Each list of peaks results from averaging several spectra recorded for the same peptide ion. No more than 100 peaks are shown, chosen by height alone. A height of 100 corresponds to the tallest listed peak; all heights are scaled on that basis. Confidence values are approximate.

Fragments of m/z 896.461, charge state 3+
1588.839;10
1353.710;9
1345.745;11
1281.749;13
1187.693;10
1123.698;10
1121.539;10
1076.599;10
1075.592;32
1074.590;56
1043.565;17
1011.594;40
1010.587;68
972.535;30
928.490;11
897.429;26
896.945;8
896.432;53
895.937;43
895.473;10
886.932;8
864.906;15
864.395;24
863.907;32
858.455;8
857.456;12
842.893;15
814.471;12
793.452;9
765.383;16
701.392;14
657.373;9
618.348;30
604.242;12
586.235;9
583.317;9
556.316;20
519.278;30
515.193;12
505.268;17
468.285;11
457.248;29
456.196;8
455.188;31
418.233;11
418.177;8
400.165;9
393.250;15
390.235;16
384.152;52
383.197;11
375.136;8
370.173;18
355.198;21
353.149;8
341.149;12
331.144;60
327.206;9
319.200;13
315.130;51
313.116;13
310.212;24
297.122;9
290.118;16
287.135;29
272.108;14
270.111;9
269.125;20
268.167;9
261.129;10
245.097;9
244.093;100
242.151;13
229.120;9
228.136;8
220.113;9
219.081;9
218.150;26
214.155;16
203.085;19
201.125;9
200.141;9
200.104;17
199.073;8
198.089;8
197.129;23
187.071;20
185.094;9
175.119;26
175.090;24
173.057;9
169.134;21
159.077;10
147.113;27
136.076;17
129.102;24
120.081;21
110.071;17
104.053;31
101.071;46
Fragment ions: y1 147.113 | y2 218.150 | y3 319.200 | y4 390.235 | y5 505.268 | y6 618.348 | y10 972.535 | y11 1043.565 | b2 203.085 | b3 331.144 | b10 1121.539 | y1-H2O 129.102 | y2-H2O 200.141 | y2-NH3 201.125 | a2 175.090 | PSAV internal 355.198 | PSAVI internal 468.285 | PSAVID internal 583.317 | Q immonium 101.071 | M immonium 104.053
Possible peptides: {"MAQILDTTPQPAQNIAPSAVIDATAK with a sodium ion in place of a proton (+21.982 Da); the site is not settled": "99%"}
Source protein: UDP-3-O-(3-hydroxymyristoyl)glucosamine N-acyltransferase (lpxD, P21645) | Location: 86-111 | Protein's organism: Escherichia coli

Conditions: This one is from Escherichia coli. Fragmented by HCD.